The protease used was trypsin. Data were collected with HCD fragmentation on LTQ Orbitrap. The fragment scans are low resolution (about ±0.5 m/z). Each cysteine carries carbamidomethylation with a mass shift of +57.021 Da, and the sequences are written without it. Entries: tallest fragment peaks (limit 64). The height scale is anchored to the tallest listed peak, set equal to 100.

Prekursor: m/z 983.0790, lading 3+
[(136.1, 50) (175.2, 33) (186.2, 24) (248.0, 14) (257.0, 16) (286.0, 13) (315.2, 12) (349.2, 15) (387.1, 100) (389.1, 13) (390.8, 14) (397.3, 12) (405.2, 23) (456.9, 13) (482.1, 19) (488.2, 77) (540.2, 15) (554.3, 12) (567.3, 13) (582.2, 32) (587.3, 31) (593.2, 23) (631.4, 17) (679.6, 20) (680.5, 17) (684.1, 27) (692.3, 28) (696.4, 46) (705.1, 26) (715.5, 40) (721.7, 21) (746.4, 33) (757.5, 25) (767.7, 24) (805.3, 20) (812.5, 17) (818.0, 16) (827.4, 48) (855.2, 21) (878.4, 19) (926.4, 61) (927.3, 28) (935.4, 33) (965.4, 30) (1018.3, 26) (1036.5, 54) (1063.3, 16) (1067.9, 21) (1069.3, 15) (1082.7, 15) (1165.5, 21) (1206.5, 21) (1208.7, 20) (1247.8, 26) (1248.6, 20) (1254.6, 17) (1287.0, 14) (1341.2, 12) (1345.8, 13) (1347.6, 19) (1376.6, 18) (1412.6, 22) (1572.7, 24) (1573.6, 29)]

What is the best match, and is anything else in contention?
* HGQCVNMVGTYQCSCETGYQVTPDR (99%)

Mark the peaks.
136.1 -> immonium Y; 175.2 -> y1+; 387.1 -> y3+; 488.2 -> y4+; 554.3 -> a5+; 582.2 -> b5+; 587.3 -> y5+; 679.6 -> b12-H2O++; 696.4 -> b6+; 715.5 -> y6+; 827.4 -> b7+; 878.4 -> y7+; 926.4 -> b8+; 927.3 -> b8+ 13C; 935.4 -> y8+; 965.4 -> b9-H2O+; 1036.5 -> y9+; 1165.5 -> y10+; 1412.6 -> y12+; 1572.7 -> y13+; 1573.6 -> y13+ 13C

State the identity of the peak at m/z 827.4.
Identity of m/z 827.4: b7+ - the first 7 residues (HGQCVNM), charge 1+.

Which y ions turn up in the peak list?
y1, y3, y4, y5, y6, y7, y8, y9, y10, y12 and y13.

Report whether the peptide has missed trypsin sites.
No site was missed.